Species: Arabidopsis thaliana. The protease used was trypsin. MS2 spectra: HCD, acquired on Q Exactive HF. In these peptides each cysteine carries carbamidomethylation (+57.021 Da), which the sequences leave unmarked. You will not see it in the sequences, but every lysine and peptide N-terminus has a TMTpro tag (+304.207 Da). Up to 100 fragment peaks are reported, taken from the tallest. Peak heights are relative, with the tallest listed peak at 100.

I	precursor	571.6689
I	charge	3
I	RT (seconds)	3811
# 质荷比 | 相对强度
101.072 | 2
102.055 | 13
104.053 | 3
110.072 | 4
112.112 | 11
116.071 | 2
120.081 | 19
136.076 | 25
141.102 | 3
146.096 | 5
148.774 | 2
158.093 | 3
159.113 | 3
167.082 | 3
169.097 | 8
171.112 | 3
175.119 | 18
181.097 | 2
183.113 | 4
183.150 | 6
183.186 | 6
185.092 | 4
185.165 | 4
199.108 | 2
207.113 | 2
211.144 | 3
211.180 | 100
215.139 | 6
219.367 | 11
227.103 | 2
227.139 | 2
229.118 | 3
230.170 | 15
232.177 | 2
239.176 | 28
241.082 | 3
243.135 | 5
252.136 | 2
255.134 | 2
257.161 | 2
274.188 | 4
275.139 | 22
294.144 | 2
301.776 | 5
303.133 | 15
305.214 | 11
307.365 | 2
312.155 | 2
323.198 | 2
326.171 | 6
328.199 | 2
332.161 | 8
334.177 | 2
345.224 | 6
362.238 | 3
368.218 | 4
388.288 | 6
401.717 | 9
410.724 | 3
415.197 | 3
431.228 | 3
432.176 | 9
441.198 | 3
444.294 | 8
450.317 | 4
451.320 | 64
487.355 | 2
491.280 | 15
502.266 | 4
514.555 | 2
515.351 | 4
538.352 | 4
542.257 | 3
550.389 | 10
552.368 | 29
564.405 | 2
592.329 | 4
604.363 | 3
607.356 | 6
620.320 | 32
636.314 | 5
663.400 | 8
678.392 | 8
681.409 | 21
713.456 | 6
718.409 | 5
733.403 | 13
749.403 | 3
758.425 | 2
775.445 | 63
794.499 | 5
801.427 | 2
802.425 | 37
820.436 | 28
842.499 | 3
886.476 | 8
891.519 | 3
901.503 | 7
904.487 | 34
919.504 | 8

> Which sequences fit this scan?
GEELSVIETK [very high]

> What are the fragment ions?
102.055 → immonium E
305.214 → tag ion
362.238 → b(1)
451.320 → y(1)
491.280 → b(2)
552.368 → y(2)
592.329 → a(3)
620.320 → b(3)
663.400 → y(3)-18
681.409 → y(3)
733.403 → b(4)
794.499 → y(4)
802.425 → b(5)-18
820.436 → b(5)
919.504 → b(6)